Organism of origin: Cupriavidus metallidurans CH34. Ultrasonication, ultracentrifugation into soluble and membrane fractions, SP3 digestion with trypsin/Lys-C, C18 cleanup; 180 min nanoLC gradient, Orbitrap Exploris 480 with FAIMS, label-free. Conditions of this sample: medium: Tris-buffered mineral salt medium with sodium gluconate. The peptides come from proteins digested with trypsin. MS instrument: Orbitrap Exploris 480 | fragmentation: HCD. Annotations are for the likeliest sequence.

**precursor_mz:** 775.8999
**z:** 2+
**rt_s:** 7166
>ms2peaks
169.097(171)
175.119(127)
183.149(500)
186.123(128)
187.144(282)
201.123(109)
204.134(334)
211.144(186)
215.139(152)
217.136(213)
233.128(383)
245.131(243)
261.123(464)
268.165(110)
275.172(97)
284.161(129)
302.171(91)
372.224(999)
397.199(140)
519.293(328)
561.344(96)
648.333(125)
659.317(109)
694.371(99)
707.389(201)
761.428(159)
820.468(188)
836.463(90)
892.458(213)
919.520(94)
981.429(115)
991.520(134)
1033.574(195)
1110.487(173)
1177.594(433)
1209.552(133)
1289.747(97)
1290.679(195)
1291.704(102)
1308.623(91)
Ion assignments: y2 +GK at 204.134, y3 +A at 275.172, y4 +P at 372.224, y5 +F at 519.293, y6 +E at 648.333, y7 +L at 761.428, y8 +M at 892.458, y9 +V at 991.520, y11 +GE at 1177.594, y12 +I at 1290.679, y13++ +P at 694.371, b2 +YP at 261.123, y2-H2O at 186.123, a2 at 233.128, int PA at 169.097, int PI-CO at 183.149, int PI at 211.144, int ML-CO at 217.136, int ML at 245.131, int PIG at 268.165
Top candidate: YPIGEVMLEFPAGK
Certainty: 99%
Lower-ranked matches: nothing close
PTMs: none | Formula: C73H111N15O20S | Precursor mass error: +0.1 ppm | Backbone bonds with an ion: 11 of 13 | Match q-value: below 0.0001 | Protein match: GDP-mannose pyrophosphatase (Rmet_0942, Q1LPU8) | Taxon: Cupriavidus metallidurans | Precursor neutral mass: 1549.785 Da